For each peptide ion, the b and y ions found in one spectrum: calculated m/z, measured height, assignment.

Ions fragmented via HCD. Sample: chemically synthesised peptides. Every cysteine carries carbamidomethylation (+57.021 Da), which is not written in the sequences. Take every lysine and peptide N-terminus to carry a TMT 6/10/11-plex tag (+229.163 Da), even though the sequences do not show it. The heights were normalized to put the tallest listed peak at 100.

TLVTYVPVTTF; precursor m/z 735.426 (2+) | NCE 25
166.086 4 <y1>
267.134 15 <y2>
368.182 11 <y3>
543.370 4 <b3>
564.303 41 <y5>
663.371 2 <y6>
807.481 20 <b5>
906.550 100 <b6>
1102.671 19 <b8>
1203.719 6 <b9>

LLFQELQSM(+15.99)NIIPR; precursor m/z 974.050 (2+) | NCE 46
175.119 25 <y1>
272.172 43 <y2>
343.254 100 <b1>
385.256 8 <y3>
456.338 61 <b2>
498.340 7 <y4>
603.407 33 <b3>
612.383 10 <y5>
731.465 30 <b4>
860.508 49 <b5>
973.592 13 <b6>
1101.651 5 <b7>
1188.683 1 <b8>

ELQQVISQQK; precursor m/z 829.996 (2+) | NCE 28
359.213 50 <b1>
376.276 50 <y1>
472.297 50 <b2>
600.355 50 <b3>
719.425 100 <y4>
728.414 50 <b4>
827.482 100 <b5>
832.509 100 <y5>
940.567 50 <b6>

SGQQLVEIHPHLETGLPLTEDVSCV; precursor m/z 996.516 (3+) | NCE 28
278.117 21 <y2>
365.149 18 <y3>
464.217 3 <y4>
579.244 2 <y5>
611.343 4 <b9++>
708.287 2 <y6>
728.399 4 <b11++>
743.425 1 <b5>
784.941 5 <b12++>
809.335 3 <y7>
849.462 7 <b13++>
899.986 4 <b14++>
928.497 12 <b15++>
971.536 10 <b7>
985.039 100 <b16++>
1009.007 1 <y18++>
1019.471 16 <y9>
1033.565 2 <b17++>
1084.620 4 <b8>
1090.107 17 <b18++>
1140.631 5 <b19++>
1205.152 10 <b20++>
1221.679 5 <b9>
1262.666 15 <b21++>
1312.200 16 <b22++>
1355.716 6 <b23++>

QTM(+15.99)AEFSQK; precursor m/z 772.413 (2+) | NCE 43
358.229 100 <b1>
376.276 68 <y1>
434.242 3 <y5++>
459.276 39 <b2>
504.334 29 <y2>
591.366 34 <y3>
606.312 3 <b3>
677.349 1 <b4>
738.435 21 <y4>
806.392 2 <b5>
867.477 8 <y5>
938.514 11 <y6>

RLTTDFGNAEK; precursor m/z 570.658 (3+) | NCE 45
193.639 10 <b1++>
300.705 2 <b3++>
351.229 7 <b4++>
376.276 58 <y1>
386.271 10 <b1>
408.742 100 <b5++>
499.355 1 <b2>
505.318 29 <y2>
510.787 8 <b7++>
567.809 12 <b8++>
576.355 16 <y3>
600.403 1 <b3>
603.327 1 <b9++>
690.398 5 <y4>
701.451 3 <b4>
747.420 7 <y5>
816.478 15 <b5>
894.488 1 <y6>
963.546 2 <b6>
1020.568 3 <b7>
1134.610 2 <b8>

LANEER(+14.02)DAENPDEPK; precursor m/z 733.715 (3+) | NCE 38
237.168 2 <y2++>
343.254 19 <b1>
376.276 21 <y1>
407.729 9 <y5++>
414.291 10 <b2>
473.328 100 <y2>
478.772 3 <b6++>
528.334 9 <b3>
536.285 23 <b7++>
571.804 4 <b8++>
602.371 38 <y3>
636.325 20 <b9++>
657.377 23 <b4>
693.347 23 <b10++>
707.362 8 <y10++>
717.398 9 <y4>
741.873 3 <b11++>
771.883 18 <y11++>
786.419 16 <b5>
799.386 54 <b12++>
814.451 32 <y5>
836.405 1 <y12++>
863.908 19 <b13++>
893.426 3 <y13++>
912.434 2 <b14++>
928.494 7 <y6>
928.945 11 <y14++>
1057.536 2 <y7>
1071.563 3 <b7>
1128.573 6 <y8>
1243.600 2 <y9>
1271.643 3 <b9>
1385.686 6 <b10>
1597.766 6 <b12>
1726.808 4 <b13>

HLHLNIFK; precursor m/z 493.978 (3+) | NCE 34
309.190 100 <b3++>
365.732 30 <b4++>
367.229 28 <b1>
376.276 42 <y1>
422.753 92 <b5++>
479.295 15 <b6++>
480.313 52 <b2>
500.811 4 <y6++>
523.344 91 <y2>
617.372 30 <b3>
636.428 29 <y3>
730.456 3 <b4>
750.471 40 <y4>
844.499 2 <b5>
863.555 9 <y5>

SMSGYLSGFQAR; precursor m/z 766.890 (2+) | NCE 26
175.119 100 <y1>
246.156 15 <y2>
317.202 76 <b1>
374.215 7 <y3>
448.243 40 <b2>
521.283 11 <y4>
535.275 29 <b3>
578.305 16 <y5>
592.296 25 <b4>
665.337 31 <y6>
755.360 71 <b5>